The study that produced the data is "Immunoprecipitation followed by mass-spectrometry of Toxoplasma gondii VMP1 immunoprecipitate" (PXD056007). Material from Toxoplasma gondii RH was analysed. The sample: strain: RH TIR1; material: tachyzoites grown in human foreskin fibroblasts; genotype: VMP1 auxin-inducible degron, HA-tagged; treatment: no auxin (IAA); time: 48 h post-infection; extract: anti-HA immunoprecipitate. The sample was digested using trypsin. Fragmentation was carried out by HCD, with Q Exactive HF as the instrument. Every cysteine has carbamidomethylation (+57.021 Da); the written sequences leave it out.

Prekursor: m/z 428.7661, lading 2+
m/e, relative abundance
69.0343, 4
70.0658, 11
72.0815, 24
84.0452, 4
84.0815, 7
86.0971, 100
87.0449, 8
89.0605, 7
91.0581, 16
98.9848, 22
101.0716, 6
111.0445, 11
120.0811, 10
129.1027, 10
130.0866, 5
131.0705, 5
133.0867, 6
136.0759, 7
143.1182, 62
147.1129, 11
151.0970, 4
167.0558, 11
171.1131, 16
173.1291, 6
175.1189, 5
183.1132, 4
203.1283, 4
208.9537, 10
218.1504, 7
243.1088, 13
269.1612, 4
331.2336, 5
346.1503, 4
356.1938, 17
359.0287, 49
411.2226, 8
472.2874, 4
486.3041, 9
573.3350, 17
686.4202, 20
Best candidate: GLINQLAK [very strong]
Chemical formula: C38H69N11O11 | Error: -0.2 ppm | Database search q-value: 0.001 | Order not fixed by the main ion series: G1-L2, N4-Q5
Annotated peaks:
y1: 147.11
y2: 218.15
y3: 331.23
y5: 573.34
y6: 686.42
b2: 171.11
y1-H2O: 129.10
y1-NH3: 130.09
a2: 143.12
NQ internal: 243.11
INQ internal: 356.19
imm Q-NH3: 84.05
imm K-NH3: 84.08
imm L/I: 86.10
imm Q: 101.07